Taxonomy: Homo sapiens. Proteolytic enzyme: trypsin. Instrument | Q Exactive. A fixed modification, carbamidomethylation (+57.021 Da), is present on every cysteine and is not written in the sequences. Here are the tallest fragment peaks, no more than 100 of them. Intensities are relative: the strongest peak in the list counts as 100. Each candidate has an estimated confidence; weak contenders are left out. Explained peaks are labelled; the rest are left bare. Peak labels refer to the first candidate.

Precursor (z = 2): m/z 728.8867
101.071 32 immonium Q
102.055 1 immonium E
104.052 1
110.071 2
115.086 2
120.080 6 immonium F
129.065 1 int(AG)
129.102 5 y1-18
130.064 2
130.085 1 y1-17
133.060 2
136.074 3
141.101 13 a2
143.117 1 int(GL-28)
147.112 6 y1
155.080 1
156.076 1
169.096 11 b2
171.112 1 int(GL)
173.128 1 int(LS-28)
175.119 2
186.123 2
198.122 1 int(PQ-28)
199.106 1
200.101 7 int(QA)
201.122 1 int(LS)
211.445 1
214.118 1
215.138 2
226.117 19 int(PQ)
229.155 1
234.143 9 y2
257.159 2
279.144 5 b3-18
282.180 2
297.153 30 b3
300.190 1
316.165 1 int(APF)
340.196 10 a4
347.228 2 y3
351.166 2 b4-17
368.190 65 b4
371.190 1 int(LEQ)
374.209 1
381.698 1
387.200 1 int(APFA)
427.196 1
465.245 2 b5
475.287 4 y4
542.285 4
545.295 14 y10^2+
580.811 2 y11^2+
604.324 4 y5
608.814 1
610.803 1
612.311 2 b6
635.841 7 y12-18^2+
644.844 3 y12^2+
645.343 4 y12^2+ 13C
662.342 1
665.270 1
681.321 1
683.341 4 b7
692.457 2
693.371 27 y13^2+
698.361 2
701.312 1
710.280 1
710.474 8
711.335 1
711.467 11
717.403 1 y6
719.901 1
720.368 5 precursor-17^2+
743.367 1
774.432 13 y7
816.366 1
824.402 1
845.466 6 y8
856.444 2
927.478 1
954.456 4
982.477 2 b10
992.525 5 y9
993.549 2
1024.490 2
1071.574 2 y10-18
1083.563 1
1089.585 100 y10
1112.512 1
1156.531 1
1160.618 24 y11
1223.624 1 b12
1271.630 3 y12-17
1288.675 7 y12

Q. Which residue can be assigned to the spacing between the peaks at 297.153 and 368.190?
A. The gap comes to 71.037. The residue that fits is alanine (A), residue mass 71.037.

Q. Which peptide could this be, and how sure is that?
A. APQAPFAGLEQLSK
Confidence: 99%